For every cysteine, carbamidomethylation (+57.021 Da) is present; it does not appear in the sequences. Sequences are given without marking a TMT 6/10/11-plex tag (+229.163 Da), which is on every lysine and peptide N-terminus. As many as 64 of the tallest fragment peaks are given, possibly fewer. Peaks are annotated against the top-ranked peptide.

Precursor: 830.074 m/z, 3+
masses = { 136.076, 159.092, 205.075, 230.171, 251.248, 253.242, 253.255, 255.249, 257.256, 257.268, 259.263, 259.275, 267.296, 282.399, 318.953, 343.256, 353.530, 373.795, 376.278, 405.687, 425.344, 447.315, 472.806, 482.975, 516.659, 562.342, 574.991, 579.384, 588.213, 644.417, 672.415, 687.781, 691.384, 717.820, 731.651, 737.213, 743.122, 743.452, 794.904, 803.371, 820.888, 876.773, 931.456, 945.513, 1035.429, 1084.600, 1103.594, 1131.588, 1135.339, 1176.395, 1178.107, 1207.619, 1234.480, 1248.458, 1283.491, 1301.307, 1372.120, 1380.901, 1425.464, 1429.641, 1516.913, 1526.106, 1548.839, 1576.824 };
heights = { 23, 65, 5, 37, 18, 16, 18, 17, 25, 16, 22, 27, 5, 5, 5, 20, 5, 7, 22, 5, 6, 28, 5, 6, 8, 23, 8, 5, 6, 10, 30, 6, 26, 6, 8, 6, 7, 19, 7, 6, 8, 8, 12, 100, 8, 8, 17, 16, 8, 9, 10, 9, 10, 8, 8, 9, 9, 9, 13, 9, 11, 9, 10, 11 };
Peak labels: {"376.28": "y1", "447.32": "y2", "562.34": "y3", "691.38": "y4", "343.26": "b1", "672.42": "b4", "743.45": "b5", "945.51": "b7", "1131.59": "b8", "931.46": "y6-NH3", "644.42": "a4", "1103.59": "a8", "136.08": "imm Y", "159.09": "imm W", "230.17": "intact tag"}
Assignment: LLSEASDWMYDQEEDAK
P(correct): 0.90
Modified residues: only the fixed ones
Theoretical neutral mass: 2487.1881 Da
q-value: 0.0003
Neutral mass: 2487.200 Da

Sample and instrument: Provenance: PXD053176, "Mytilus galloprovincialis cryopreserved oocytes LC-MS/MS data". Sample species: Mytilus galloprovincialis. Enzyme used for proteolysis: trypsin. Mass spectrometer used: LTQ Orbitrap Elite.